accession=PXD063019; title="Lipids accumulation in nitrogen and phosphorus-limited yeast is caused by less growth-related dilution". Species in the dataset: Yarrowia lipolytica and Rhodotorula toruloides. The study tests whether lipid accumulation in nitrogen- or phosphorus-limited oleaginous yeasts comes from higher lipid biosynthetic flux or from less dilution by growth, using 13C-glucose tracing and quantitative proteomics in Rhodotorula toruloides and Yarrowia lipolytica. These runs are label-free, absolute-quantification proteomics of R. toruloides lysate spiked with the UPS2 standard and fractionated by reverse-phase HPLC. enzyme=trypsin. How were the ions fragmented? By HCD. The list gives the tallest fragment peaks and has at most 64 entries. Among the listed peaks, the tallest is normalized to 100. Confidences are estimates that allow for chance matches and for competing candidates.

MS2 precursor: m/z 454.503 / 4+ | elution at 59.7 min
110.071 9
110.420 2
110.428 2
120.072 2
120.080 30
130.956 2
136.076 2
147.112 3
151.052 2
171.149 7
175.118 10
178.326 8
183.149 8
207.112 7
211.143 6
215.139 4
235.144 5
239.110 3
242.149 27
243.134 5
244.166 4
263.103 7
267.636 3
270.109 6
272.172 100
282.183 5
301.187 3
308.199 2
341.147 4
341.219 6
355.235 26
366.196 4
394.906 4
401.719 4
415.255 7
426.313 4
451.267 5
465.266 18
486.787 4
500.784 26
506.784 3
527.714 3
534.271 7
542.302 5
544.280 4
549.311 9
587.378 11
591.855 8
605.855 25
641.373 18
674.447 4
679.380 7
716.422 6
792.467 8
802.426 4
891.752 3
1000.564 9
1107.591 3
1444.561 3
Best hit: VVTHEILHAPLAFDPR (almost certain, 99%)
Formula: C84H131N23O22
Calculated monoisotopic mass: 1813.9839 Da
Matched intensity: 62%
Bonds covered: 9 of 15
Precursor neutral mass: 1813.983 Da
Stretches of unproven order: V1-I6, F13-D14
Explained peaks: {"H immonium": 110.071, "F immonium": 120.080, "a2": 171.149, "y1": 175.118, "internal-PL-CO": 183.149, "internal-PL": 211.143, "internal-EI-CO": 215.139, "internal-EI": 243.134, "internal-FD": 263.103, "y4²⁺": 267.636, "y2": 272.172, "b3-H2O": 282.183, "b8²⁺": 465.266, "b9²⁺": 500.784, "y4": 534.271, "internal-PLAFD": 544.280, "b10²⁺": 549.311, "b11²⁺": 605.855, "b12²⁺": 641.373, "b6": 679.380, "b7": 792.467, "b9": 1000.564}